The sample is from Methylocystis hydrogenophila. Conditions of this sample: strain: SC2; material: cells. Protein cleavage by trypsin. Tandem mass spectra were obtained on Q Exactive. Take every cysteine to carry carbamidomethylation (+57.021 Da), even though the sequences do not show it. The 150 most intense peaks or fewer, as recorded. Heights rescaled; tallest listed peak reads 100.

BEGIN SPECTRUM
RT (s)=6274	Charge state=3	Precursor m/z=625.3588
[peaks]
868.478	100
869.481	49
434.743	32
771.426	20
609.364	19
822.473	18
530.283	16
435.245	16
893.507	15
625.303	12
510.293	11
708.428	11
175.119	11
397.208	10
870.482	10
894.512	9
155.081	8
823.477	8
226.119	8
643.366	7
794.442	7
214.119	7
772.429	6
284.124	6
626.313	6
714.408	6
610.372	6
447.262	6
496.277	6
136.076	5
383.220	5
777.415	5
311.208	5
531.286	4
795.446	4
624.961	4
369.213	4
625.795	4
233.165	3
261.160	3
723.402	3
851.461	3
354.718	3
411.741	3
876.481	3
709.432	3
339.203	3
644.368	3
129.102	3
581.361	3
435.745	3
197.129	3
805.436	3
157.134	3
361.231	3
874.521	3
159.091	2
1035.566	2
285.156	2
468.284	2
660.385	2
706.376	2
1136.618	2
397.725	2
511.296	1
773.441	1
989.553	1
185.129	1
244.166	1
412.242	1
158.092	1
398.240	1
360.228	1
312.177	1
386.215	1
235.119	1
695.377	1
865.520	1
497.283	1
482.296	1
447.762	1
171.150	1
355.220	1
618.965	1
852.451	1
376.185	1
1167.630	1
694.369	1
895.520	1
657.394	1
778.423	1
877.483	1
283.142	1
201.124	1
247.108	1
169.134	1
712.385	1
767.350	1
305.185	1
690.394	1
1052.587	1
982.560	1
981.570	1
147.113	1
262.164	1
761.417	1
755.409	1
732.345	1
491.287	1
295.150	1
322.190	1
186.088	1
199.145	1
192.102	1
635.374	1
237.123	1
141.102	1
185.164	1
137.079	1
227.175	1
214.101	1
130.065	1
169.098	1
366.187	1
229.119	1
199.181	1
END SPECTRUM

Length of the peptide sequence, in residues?
18 amino acid residues.

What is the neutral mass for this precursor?
Subtract 1.00728 from the m/z and multiply the result by 3: 1873.055 Da.

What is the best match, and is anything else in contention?
VPADIIVNALPGAIFAHR
Est. probability: 95%

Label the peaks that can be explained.
int PA-CO (141.10), int PG (155.08), int AL-CO (157.13), y1-NH3 (158.09), int PA (169.10), a2 (169.13), y1 (175.12), int AL (185.13), int NA (186.09), b2 (197.13), int II-CO (199.18), int DI-CO (201.12), int VN (214.12), int PGA (226.12), int II (227.18), int DI (229.12), int IF-CO (233.17), int IF (261.16), int IF 13C (262.16), int PAD (284.12), int VNA (285.16), y2-NH3 (295.15), y2 (312.18), y5²⁺ (322.19), int ALPG (339.20), y3-NH3 (366.19), y3 (383.22), y7²⁺ (386.22), int PADI (397.21), int IVNA (398.24), y8²⁺ (434.74), y8²⁺ 13C (435.25), y8²⁺ 13C2 (435.75), a5 (468.28), y9²⁺ (491.29), b5 (496.28), b5 13C (497.28), int PADII (510.29), int PADII 13C (511.30), y4 (530.28), y4 13C (531.29), b6 (609.36), b6 13C (610.37), y5 (643.37), y5 13C (644.37), b7 (708.43), b7 13C (709.43), y6 (714.41), y7 (771.43), y7 13C (772.43), b8-NH3 (805.44), b8 (822.47), b8 13C (823.48), y8-NH3 (851.46), a9 (865.52), y8 (868.48), y8 13C (869.48), y8 13C2 (870.48), b9-NH3 (876.48), b9-NH3 13C (877.48), b9 (893.51), b9 13C (894.51), b9 13C2 (895.52), y9 (981.57), b10-NH3 (989.55), y10-NH3 (1035.57), y10 (1052.59)

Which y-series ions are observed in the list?
y1, y2, y3, y4, y5, y6, y7, y8, y9 and y10.

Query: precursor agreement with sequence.
theoretical_mz=625.3597; error=-1.5 ppm.

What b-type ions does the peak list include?
b2, b5, b6, b7, b8 and b9.